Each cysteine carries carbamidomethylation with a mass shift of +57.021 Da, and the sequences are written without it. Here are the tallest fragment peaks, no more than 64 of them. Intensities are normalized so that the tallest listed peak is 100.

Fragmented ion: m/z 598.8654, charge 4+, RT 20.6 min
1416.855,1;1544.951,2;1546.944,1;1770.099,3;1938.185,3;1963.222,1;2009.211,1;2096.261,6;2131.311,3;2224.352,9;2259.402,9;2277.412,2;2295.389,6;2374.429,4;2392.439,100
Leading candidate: PAKSAPAPKKGSKKAVTKVQKKD
Confidence: 99%
Modifications: none | Error: -0.0 ppm | Matched intensity: 95% | From protein: Histone H2B type 2-F (H2BC18, Q5QNW6) | Protein positions: 4-26 | Order not fixed by the main ion series: P6-A7, P8-K9, G11-V16, T17-K21
Peak annotations:
- 1416.855: y13
- 1544.951: y14
- 1546.944: b16
- 1770.099: y16
- 1938.185: y18
- 2009.211: y19
- 2096.261: y20
- 2131.311: b21
- 2224.352: y21
- 2259.402: b22
- 2295.389: y22
- 2392.439: prec

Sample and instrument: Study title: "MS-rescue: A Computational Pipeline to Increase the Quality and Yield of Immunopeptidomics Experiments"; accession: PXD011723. The sample was obtained from Homo sapiens. Immunopeptidomics of the Jurkat T-cell leukemia line, in which HLA class I peptides were isolated after cell lysis with different detergents at concentrations above or below their critical micelle concentration. The data serve to test a computational pipeline that refines peptide-spectrum assignment using the HLA allele binding specificities of the cell line. Conditions of this sample: strain: Jurkat; material: cells; health: T-cell acute lymphoblastic leukemia; treatment: lysis with sodium deoxycholate; dose: 0.25% (w/v); extract: HLA class I immunoprecipitation (W6/32); fraction: pooled odd fractions. No digest: the peptides were measured without adding a protease. Acquired on Orbitrap Fusion Lumos.